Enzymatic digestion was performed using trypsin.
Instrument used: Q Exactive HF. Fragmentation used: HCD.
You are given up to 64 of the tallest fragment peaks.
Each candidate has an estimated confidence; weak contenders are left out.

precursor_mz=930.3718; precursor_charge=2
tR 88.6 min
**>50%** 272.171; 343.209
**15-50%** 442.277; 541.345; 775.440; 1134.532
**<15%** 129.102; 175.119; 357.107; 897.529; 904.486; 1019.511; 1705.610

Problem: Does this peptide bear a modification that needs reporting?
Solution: Yes, modified as follows: phosphorylation on S4.

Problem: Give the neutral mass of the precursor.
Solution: The m/z less the proton mass (1.00728), all multiplied by 2, is 1858.729 Da.

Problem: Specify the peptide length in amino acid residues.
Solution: Its length is 17 residues.

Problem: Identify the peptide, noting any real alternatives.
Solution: AAGS[Phospho]DDEDDESFVVAPR [99%]

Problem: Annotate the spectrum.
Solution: {"175.119": "y1", "272.171": "y2", "343.209": "y3", "442.277": "y4", "541.345": "y5", "775.440": "y7", "904.486": "y8", "1019.511": "y9", "1134.532": "y10"}

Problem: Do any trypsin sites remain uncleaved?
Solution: There are none.

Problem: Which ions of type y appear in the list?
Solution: y1, y2, y3, y4, y5, y7, y8, y9 and y10.

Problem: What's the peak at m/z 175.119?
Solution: The peak at m/z 175.119 is the ion y1, which here means the last residue (R), charge 1+.